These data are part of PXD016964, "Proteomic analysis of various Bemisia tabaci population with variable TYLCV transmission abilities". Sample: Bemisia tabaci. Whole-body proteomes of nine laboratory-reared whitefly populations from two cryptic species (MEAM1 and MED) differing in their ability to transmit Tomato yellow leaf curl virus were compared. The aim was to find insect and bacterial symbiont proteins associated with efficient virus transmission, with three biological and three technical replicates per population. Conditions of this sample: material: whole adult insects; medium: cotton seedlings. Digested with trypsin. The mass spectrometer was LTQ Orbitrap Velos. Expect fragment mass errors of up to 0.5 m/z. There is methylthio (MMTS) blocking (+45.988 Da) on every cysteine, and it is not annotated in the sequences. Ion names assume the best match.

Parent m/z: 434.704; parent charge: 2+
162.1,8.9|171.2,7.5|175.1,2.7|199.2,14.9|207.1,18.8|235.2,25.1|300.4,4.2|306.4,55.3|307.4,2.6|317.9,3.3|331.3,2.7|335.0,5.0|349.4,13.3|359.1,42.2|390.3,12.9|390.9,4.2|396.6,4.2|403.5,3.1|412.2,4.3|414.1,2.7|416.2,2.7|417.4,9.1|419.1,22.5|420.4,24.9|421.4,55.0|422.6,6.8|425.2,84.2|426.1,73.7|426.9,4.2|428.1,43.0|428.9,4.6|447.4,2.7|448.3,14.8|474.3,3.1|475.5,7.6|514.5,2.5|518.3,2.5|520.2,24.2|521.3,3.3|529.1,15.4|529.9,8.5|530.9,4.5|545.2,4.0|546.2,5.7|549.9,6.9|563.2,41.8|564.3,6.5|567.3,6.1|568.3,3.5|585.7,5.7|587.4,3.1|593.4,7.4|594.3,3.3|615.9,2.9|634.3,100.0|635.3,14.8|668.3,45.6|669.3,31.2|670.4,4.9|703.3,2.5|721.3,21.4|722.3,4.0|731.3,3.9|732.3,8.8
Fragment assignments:
m/z 175.1: y1 +R
m/z 306.4: y2 +M
m/z 421.4: y3 +D
m/z 520.2: y4 +V
m/z 634.3: y5 +N
m/z 721.3: y6 +S
m/z 235.2: b2 +FS
m/z 349.4: b3 +N
m/z 448.3: b4 +V
m/z 563.2: b5 +D
m/z 545.2: b5-18
m/z 546.2: b5-17
m/z 207.1: a2
m/z 422.6: y3 M+1
m/z 521.3: y4 M+1
m/z 564.3: b5 M+1
m/z 635.3: y5 M+1
m/z 722.3: y6 M+1
Peptide call: FSNVDMR - 99%
Modifications: none
Calculated monoisotopic mass: 867.3909 Da
Bonds covered: 6 of 6
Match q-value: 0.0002
Source protein: Small ribosomal subunit protein uS9 (BEMITA_LOCUS5469, A0A9P0A8W6)
Taxon: Bemisia tabaci
Order not fixed by the main ion series: none